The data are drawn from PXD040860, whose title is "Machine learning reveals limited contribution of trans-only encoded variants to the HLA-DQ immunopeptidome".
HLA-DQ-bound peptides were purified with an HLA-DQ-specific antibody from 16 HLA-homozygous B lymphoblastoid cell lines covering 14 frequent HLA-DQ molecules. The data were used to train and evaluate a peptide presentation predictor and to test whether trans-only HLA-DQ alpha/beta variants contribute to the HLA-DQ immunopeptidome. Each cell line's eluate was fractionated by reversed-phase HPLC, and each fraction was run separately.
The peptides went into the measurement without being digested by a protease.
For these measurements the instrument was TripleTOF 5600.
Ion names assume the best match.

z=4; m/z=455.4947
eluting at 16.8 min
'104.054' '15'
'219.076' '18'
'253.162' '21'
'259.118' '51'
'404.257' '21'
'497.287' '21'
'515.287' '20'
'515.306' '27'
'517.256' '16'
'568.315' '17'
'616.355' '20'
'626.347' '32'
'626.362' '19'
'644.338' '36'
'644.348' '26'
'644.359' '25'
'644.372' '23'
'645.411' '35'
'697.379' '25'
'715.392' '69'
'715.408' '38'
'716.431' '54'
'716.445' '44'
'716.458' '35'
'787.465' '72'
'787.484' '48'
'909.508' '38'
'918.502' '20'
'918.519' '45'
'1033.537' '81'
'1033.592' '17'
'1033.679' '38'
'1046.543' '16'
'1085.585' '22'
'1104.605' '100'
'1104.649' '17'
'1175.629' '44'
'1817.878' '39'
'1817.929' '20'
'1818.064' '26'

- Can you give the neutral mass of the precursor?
  1817.950 Da. Working: subtract the proton mass 1.00728 from the m/z, then multiply by 4.

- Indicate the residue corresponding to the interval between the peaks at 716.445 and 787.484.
  The gap comes to 71.039. The residue that fits is alanine (A), residue mass 71.037.

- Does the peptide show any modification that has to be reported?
  Negative.

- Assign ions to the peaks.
  Imm-M (104.054), b2-NH3 (253.162), y3 (404.257), a5 (616.355), b5-H2O (626.347), b5 (644.348), y5 (645.411), b6-H2O (697.379), b6 (715.392), y6 (716.445), y7 (787.484), y8 (918.519), y9 (1033.537), y10 (1104.605), y11 (1175.629)

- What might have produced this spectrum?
  LRSWTAADMAAQITKR (prob. 99%)

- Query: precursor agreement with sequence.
  Against the calculated m/z of 455.4965, the error is -4.0 ppm.

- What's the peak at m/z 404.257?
  Identity of m/z 404.257: y3 - the last 3 residues (TKR), charge 1+.